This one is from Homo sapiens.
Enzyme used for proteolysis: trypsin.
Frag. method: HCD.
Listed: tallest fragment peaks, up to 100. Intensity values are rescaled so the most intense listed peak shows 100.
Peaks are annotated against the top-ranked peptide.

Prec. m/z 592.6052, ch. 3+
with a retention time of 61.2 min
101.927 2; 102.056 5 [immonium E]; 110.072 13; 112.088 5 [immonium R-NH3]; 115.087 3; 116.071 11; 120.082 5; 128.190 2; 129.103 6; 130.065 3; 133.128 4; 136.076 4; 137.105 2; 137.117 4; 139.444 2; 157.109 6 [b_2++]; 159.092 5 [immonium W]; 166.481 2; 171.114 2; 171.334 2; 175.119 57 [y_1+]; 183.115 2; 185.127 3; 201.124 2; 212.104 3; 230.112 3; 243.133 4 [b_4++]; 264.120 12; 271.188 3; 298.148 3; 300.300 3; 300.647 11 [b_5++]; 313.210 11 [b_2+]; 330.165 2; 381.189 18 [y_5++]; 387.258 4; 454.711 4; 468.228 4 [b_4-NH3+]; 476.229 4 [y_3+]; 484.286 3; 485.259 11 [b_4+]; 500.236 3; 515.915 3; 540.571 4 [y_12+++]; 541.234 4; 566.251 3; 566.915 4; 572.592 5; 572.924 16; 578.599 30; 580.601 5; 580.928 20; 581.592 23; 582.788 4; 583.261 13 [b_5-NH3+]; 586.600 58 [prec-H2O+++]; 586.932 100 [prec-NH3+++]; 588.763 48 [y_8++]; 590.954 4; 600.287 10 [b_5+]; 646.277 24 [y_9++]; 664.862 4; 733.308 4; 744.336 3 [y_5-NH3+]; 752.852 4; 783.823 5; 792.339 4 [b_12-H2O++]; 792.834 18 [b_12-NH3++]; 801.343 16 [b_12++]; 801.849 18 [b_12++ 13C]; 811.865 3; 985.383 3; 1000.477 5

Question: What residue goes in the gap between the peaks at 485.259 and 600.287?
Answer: The distance between the peaks is 115.028, which fits the residue mass of aspartate (D), 115.027.

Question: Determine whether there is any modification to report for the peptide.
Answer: No, none to report.

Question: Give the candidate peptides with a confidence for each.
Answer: RRGDDWNDREWDR (confidence 99%)